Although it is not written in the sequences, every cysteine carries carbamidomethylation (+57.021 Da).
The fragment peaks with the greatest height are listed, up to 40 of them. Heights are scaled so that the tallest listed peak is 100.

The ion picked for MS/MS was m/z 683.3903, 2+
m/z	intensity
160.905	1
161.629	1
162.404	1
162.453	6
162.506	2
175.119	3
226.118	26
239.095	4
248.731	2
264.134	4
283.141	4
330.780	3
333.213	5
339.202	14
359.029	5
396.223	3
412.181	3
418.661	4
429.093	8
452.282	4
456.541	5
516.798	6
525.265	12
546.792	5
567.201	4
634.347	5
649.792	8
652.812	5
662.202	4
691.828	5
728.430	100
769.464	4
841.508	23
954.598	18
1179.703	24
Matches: {"DAPQLLPGQLSVK": "90%"}
Formula: C61H104N16O19; Intensity explained: 71%; Bond coverage: 5 of 12; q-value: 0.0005; Observed mass: 1364.766 Da; Stretches of unproven order: D1-A2, P3-Q4, P7-L10, S11-K13
Marked peaks:
- y3, 333.213
- y7, 728.430
- y8, 841.508
- y9, 954.598
- y11, 1179.703
- b4, 412.181
- b5, 525.265
- internal PQ, 226.118
- internal PGQ, 283.141
- internal PQL, 339.202
- internal LPGQ, 396.223
- internal PQLL, 452.282

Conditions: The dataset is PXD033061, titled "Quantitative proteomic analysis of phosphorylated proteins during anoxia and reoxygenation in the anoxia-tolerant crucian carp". This one is from Carassius carassius. The study asks how protein phosphorylation in the brain and liver of the anoxia-tolerant crucian carp changes during anoxia and reoxygenation. Fish were kept 5 days in normoxia, 5 days in anoxia, or 5 days in anoxia followed by 1 day of reoxygenation, and phosphopeptides were quantified label-free. This deposit holds only brain runs. Digestion of the proteins employed trypsin. What were the spectra measured on? Q Exactive.